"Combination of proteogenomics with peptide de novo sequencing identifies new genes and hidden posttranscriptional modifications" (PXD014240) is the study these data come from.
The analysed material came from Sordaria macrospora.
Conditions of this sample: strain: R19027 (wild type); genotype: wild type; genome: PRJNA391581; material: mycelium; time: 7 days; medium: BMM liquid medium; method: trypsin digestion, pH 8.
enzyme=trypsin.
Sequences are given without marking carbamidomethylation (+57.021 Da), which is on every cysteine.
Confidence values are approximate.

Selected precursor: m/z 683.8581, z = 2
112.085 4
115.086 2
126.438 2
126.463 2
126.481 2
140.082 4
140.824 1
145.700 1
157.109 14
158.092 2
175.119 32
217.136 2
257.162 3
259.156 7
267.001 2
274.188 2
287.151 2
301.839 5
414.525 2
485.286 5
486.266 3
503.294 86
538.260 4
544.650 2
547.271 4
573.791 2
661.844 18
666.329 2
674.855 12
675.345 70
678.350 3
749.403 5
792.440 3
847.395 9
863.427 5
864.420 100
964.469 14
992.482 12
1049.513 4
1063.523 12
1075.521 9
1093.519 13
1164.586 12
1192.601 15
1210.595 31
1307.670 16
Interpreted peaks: y1 = 175.119, y2 = 274.188, y4 = 503.294, y8 = 863.427, y9 = 964.469, y10 = 1063.523, y11 = 1210.595, b6 = 678.350, b7 = 749.403, b8 = 864.420, b9 = 992.482, b10 = 1093.519, b10^2 = 547.271, b11 = 1192.601, y1-18 = 157.109, y1-17 = 158.092, y2-17 = 257.162, y4-18 = 485.286, y4-17 = 486.266, b2-17 = 287.151, b8-17 = 847.395, b10-18 = 1075.521, b10-18^2 = 538.260, prec-18^2 = 674.855, prec-17^2 = 675.345, imm(R-17) = 112.085
Candidate: RFVTSSADQTVR
Confidence in the match: near certain
Close rivals: none
Modified residues: none
Chemical formula: C57H95N19O20
Share of listed intensity explained: 83%
Bond coverage: 10 of 11
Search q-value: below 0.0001
From protein: Anaphase-promoting complex subunit 4-like WD40 domain-containing protein (SMACR_06119, A0A8S8ZWC2)
Residues: 246-257
Order taken from the database: none